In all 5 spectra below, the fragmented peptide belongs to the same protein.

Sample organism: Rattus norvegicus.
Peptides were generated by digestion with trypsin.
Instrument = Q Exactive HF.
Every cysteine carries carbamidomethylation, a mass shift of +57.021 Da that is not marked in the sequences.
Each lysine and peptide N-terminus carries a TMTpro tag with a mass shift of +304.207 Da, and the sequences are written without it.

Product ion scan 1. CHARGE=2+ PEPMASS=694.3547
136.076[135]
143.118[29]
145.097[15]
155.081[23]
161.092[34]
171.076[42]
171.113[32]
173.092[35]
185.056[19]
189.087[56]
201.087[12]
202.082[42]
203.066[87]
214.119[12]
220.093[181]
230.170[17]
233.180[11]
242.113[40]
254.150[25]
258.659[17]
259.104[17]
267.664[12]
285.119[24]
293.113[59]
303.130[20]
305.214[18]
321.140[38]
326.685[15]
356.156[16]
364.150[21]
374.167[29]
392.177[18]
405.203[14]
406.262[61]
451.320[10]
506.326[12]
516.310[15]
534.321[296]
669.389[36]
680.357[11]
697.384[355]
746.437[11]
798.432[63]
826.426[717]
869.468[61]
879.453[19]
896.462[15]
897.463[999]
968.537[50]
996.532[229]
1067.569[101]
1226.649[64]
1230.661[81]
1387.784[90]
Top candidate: TQYEAVATSN
Estimated confidence: 99%
Peak annotations: immonium Y (136.076), AV-CO internal (143.118), AT-CO internal (145.097), AT-H2O internal (155.081), TS-CO internal (161.092), TS-H2O internal (171.076), AV internal (171.113), AT internal (173.092), TS internal (189.087), EA internal (201.087), y2-H2O (202.082), y2-NH3 (203.066), y2 (220.093), YE internal (293.113), y3-H2O (303.130), tag ion (305.214), y3 (321.140), YEA internal (364.150), y4-H2O (374.167), y4 (392.177), b1 (406.262), a2 (506.326), b2-H2O (516.310), b2 (534.321), a3 (669.389), b3-NH3 (680.357), b3 (697.384), a4 (798.432), b4 (826.426), a5 (869.468), b5-H2O (879.453), b5 (897.463), a6 (968.537), b6 (996.532), b7 (1067.569)

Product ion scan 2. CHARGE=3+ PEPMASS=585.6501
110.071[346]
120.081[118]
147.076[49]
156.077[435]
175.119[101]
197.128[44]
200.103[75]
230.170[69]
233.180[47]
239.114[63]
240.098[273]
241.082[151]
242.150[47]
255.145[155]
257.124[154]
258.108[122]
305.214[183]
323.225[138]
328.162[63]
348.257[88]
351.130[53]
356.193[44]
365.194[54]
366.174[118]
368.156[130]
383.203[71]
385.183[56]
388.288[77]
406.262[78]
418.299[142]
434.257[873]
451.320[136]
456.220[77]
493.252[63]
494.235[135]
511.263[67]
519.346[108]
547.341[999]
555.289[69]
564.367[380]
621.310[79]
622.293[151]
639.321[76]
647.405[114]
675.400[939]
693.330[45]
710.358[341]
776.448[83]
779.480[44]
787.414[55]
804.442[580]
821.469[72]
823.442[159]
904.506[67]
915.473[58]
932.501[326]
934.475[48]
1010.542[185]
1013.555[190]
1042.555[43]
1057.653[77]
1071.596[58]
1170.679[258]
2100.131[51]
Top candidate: ELQEQLAQQQVH
Estimated confidence: 99%
Peak annotations: immonium H (110.071), y1 (156.077), AQ internal (200.103), QE-H2O internal (240.098), LQ internal (242.150), y2 (255.145), QQ internal (257.124), QE internal (258.108), tag ion (305.214), AQQ internal (328.162), QQV internal (356.193), y3-H2O (365.194), y3-NH3 (366.174), y3 (383.203), QQQ internal (385.183), a1 (406.262), b1 (434.257), AQQQ internal (456.220), y4-H2O (493.252), y4-NH3 (494.235), y4 (511.263), a2 (519.346), b2 (547.341), y5-NH3 (622.293), y5 (639.321), a3 (647.405), b3 (675.400), y6-NH3 (693.330), y6 (710.358), a4 (776.448), b4-NH3 (787.414), b4 (804.442), y7 (823.442), a5 (904.506), b5-NH3 (915.473), b5 (932.501), y8-NH3 (934.475)

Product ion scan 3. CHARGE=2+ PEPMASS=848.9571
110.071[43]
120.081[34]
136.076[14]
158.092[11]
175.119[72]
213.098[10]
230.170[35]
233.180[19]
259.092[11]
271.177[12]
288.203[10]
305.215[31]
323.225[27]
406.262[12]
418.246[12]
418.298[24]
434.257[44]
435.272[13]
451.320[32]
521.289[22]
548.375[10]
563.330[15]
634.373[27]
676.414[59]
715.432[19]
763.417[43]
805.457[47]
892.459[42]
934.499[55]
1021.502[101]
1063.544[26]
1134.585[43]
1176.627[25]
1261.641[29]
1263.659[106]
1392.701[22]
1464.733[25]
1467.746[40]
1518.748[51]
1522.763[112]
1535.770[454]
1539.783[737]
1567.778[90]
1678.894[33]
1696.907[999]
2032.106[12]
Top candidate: ESLEEEIQFLR
Estimated confidence: 99%
Peak annotations: immonium F (120.081), y1-NH3 (158.092), y1 (175.119), y2-NH3 (271.177), y2 (288.203), tag ion (305.215), a1 (406.262), y3-NH3 (418.246), b1 (434.257), y3 (435.272), b2 (521.289), y4 (563.330), b3 (634.373), y5 (676.414), b4 (763.417), y6 (805.457), b5 (892.459), y7 (934.499), b6 (1021.502), y8 (1063.544), b7 (1134.585), y9 (1176.627), y10 (1263.659), precursor (1696.907)

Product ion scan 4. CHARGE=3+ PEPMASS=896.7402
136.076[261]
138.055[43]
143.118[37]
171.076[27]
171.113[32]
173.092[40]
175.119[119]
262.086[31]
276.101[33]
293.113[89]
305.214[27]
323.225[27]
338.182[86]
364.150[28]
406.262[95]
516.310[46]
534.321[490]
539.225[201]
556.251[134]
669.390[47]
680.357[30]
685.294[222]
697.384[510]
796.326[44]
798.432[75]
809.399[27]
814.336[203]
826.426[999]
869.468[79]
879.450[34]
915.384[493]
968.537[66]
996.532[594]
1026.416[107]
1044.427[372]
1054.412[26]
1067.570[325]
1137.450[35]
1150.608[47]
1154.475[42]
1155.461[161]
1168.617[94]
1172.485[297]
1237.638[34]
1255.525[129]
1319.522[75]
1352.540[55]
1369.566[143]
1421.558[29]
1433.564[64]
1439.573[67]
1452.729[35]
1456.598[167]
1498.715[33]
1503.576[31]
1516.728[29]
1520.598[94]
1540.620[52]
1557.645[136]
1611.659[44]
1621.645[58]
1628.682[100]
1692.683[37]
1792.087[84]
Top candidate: TQYEAVATSNM[Oxidation]QETEEW[Dioxidation]YR
Estimated confidence: 90%
Peak annotations: immonium Y (136.076), AV-CO internal (143.118), AV internal (171.113), AT internal (173.092), y1 (175.119), NM[Oxidation] internal (262.086), M[Oxidation]Q internal (276.101), YE internal (293.113), tag ion (305.214), y2 (338.182), YEA internal (364.150), b1 (406.262), b2-H2O (516.310), b2 (534.321), y3-NH3 (539.225), y3 (556.251), a3 (669.390), b3-NH3 (680.357), y4 (685.294), b3 (697.384), y5-H2O (796.326), a4 (798.432), b4-NH3 (809.399), y5 (814.336), b4 (826.426), b5-H2O (879.450), y6 (915.384), a6 (968.537), b6 (996.532), y7-H2O (1026.416), y7 (1044.427), b7 (1067.570), b8-H2O (1150.608), y8-H2O (1154.475), y8-NH3 (1155.461), b8 (1168.617), y8 (1172.485), b9-H2O (1237.638), y9-CH4SO (1255.525), y9 (1319.522), y10-CH4SO (1369.566), y10 (1433.564), b11-CH4SO (1452.729), y11-CH4SO (1456.598), b11-H2O (1498.715), y11-NH3 (1503.576), b11 (1516.728), y11 (1520.598), y12-CH4SO (1557.645), y12 (1621.645), y13-CH4SO (1628.682), y13 (1692.683)

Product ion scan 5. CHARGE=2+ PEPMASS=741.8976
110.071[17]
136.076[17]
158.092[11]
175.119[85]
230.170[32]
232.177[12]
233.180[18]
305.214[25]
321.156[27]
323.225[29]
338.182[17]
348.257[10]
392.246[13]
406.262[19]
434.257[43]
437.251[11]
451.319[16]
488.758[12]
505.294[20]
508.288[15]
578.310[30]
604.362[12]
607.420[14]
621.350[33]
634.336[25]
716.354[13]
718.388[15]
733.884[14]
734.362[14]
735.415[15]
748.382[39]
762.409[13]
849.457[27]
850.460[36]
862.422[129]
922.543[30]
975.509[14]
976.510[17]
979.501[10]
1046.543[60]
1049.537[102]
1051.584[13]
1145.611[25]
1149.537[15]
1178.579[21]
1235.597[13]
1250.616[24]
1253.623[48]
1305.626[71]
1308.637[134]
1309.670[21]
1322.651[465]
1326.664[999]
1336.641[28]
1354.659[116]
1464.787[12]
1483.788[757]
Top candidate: EAENNLAVYR
Estimated confidence: 99%
Peak annotations: immonium Y (136.076), y1-NH3 (158.092), y1 (175.119), tag ion (305.214), y2-NH3 (321.156), y2 (338.182), a1 (406.262), b1 (434.257), y3 (437.251), b2 (505.294), y4 (508.288), b3 (634.336), y6-NH3 (718.388), y6 (735.415), b4 (748.382), y7 (849.457), b5 (862.422), b6 (975.509), b6 iso1 (976.510), b7 (1046.543), y9 (1049.537), b8 (1145.611)

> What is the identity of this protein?
Glial fibrillary acidic protein (Gfap, P47819).

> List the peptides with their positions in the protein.
EAENNLAVYR (162-171), ESLEEEIQFLR (189-199), ELQEQLAQQQVH (208-219), TQYEAVATSN (238-247), TQYEAVATSNMQETEEWYR (238-256).

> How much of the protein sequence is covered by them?
Sequence coverage is 12% (52 of 430 residues).